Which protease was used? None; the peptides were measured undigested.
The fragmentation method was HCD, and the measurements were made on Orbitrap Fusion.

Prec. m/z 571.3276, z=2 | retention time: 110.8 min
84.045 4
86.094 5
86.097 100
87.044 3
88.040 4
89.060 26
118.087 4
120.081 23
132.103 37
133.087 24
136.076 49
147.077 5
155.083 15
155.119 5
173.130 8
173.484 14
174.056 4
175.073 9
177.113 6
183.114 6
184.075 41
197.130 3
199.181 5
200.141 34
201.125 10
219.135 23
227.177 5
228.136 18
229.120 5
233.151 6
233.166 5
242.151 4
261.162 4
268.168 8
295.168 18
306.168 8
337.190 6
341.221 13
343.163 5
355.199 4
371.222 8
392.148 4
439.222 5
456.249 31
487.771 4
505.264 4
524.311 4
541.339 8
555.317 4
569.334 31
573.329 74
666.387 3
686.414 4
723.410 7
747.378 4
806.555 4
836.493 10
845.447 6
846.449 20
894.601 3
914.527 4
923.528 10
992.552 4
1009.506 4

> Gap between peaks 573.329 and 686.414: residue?
Gap 113.085: leucine or isoleucine (L/I), residue mass 113.084.

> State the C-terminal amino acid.
L/I = leucine or isoleucine.

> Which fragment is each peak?
132.103 [y1], 219.135 [y2], 306.168 [y3], 573.329 [y6], 686.414 [y7], 914.527 [y9], 228.136 [b2], 341.221 [b3], 456.249 [b4], 569.334 [b5], 666.387 [b6], 723.410 [b7], 836.493 [b8], 923.528 [b9], 201.125 [y2-H2O], 555.317 [y6-H2O], 439.222 [b4-NH3], 992.552 [b10-H2O], 200.141 [a2], 541.339 [a5], 147.077 [int SS-CO], 155.083 [int PG], 175.073 [int SS], 199.181 [int LL-CO], 227.177 [int LL], 229.120 [int LD], 268.168 [int IPG], 355.199 [int PGLS], 86.097 [immonium L/I], 88.040 [immonium D]

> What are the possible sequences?
* NLLDIPGLSSL | 99%

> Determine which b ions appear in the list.
b2, b3, b4, b5, b6, b7, b8 and b9.